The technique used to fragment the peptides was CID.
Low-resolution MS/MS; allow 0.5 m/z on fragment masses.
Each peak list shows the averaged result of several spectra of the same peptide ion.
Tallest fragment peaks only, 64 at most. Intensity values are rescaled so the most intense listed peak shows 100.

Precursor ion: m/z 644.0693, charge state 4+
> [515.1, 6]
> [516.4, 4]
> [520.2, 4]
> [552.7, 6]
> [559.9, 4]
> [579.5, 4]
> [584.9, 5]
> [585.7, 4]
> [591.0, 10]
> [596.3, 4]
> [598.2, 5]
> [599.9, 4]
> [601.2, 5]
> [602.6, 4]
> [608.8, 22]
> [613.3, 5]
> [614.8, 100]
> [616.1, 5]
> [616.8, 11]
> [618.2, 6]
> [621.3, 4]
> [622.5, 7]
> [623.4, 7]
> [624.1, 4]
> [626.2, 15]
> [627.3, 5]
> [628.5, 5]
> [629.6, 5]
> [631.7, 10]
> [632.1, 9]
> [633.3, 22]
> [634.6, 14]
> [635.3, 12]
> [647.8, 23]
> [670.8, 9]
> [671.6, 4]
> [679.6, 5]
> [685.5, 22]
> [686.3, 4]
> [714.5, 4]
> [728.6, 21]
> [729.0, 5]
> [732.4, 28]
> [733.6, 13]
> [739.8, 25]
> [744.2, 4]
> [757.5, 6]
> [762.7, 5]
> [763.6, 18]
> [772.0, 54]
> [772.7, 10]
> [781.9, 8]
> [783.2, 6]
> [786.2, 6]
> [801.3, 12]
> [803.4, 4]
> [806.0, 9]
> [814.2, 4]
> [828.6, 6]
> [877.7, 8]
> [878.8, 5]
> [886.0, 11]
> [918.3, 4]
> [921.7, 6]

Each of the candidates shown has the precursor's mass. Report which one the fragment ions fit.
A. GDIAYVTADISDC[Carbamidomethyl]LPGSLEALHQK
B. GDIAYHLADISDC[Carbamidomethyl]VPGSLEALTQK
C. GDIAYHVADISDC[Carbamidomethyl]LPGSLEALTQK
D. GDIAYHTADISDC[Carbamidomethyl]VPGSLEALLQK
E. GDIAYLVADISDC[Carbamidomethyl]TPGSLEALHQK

Choice E, GDIAYLVADISDC[Carbamidomethyl]TPGSLEALHQK.

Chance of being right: 0.99
Explained peaks: 520.2 is b5; 591.0 is y11++ or y16+++; 596.3 is y5; 614.8 is y17+++; 633.3 is b6; 670.8 is y12++; 685.5 is y19+++; 728.6 is y13++; 732.4 is b7; 733.6 is b7 13C; 772.0 is y14++; 801.3 is y22+++; 803.4 is b8; 886.0 is y16++